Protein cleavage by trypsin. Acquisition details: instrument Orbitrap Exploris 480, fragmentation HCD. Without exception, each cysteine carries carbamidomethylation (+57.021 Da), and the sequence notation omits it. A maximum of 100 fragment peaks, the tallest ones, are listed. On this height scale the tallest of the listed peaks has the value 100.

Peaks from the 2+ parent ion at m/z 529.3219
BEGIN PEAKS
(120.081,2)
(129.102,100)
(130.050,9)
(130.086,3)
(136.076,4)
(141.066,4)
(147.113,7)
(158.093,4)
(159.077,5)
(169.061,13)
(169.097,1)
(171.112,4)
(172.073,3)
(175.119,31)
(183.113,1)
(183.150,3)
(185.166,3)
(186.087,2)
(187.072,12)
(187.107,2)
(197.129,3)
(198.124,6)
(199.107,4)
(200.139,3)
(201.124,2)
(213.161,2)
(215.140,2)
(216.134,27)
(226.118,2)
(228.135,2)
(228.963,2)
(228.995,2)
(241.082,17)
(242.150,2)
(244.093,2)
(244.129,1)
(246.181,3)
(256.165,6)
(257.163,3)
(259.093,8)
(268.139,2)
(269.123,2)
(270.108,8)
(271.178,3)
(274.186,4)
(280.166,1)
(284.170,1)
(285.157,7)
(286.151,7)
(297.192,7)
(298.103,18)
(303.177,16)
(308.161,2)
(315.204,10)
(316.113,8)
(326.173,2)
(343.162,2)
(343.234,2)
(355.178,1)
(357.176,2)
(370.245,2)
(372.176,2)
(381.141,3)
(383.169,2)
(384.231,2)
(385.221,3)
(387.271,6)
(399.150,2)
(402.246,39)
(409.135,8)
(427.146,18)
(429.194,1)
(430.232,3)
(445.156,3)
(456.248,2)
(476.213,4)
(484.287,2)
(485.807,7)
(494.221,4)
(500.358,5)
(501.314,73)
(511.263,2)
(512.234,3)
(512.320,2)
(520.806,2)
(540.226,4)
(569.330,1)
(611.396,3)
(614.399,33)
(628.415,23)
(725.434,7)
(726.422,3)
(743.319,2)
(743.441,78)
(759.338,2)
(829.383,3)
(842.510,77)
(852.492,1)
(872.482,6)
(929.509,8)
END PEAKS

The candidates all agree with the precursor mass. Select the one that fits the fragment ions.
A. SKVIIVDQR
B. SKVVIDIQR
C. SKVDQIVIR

(C)

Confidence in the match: 99%
Peak identities: y6 = 743.441, y7 = 842.510, y1 = 175.119, b2 = 216.134, y5 = 628.415, b3 = 315.204, y8²⁺ = 485.807, y6-H2O = 725.434, b3-H2O = 297.192, y3 = 387.271, b2-H2O = 198.124, y4 = 500.358, y1-NH3 = 158.093, b2-NH3 = 199.107, b4 = 430.232, y2-NH3 = 271.178, y6-NH3 = 726.422, VDQI internal = 456.248, VDQ internal = 343.162, DQI internal = 357.176, prec-NH3²⁺ = 520.806, y3-NH3 = 370.245
Probable co-eluting peptide: EGEEVIVQR (2+), giving b2 = 187.072, y2 = 303.177, b3 = 316.113, y3 = 402.246, b4 = 445.156, y5 = 614.399, y7 = 872.482, y8 = 929.509